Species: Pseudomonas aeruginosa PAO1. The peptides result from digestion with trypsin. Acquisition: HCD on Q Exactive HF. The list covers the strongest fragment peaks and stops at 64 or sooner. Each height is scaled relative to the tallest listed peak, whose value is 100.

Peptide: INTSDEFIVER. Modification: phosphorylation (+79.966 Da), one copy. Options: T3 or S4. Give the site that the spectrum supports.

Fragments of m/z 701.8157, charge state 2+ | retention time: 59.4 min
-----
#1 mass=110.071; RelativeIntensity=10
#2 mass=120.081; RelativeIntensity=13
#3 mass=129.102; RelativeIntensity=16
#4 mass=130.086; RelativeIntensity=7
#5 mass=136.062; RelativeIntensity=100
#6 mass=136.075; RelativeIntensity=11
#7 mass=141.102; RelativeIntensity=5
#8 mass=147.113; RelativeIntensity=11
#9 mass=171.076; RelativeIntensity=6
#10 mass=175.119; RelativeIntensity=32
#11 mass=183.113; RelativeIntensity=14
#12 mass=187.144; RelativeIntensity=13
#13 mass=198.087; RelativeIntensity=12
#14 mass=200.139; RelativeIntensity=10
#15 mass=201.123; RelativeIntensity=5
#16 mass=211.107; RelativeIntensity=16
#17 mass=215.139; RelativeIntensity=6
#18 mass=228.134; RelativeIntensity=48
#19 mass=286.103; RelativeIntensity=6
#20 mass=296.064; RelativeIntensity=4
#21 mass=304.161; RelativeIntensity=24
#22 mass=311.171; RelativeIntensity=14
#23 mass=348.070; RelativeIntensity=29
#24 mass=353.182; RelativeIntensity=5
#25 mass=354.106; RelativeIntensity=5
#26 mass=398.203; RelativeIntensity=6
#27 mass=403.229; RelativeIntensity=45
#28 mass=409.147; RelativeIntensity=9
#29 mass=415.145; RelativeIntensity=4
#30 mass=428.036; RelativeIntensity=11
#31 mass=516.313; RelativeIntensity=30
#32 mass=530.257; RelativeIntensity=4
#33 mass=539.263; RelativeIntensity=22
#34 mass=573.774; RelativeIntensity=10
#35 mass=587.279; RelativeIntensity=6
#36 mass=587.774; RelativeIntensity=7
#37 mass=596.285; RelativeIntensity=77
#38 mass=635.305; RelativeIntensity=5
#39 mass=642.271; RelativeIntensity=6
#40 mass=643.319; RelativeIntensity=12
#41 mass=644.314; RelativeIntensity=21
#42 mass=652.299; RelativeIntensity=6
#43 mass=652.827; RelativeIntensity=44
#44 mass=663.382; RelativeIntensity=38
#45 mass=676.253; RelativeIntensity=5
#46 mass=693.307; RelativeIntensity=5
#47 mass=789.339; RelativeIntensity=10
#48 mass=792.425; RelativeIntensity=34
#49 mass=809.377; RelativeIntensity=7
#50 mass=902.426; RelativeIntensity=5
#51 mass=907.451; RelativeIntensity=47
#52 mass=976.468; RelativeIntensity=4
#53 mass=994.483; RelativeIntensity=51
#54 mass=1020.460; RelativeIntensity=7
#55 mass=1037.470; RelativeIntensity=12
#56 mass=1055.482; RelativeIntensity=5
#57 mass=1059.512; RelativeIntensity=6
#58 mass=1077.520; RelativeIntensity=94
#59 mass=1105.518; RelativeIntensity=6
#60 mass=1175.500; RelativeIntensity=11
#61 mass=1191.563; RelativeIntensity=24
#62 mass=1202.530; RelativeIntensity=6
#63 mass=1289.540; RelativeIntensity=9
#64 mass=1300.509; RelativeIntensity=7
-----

Judged by b3 at 409.147 and y8 at 994.483, the fit is to T3 and not to S4. With the modification at T3, the peptide reads INT[Phospho]SDEFIVER.

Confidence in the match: 99%
Marked peaks:
120.081,immonium F
175.119,y1
200.139,a2
211.107,b2-NH3
228.134,b2
296.064,int(NT[Phospho])
304.161,y2
311.171,b3-H3PO4
398.203,b4-H3PO4
403.229,y3
409.147,b3
516.313,y4
539.263,y9-H3PO4++
596.285,y10-H3PO4++
642.271,b6-H3PO4
652.827,parent-H3PO4++
663.382,y5
693.307,parent-NH3++
789.339,b7-H3PO4
792.425,y6
902.426,b8-H3PO4
907.451,y7
976.468,y8-H2O
994.483,y8
1077.520,y9-H3PO4
1175.500,y9
1191.563,y10-H3PO4
1289.540,y10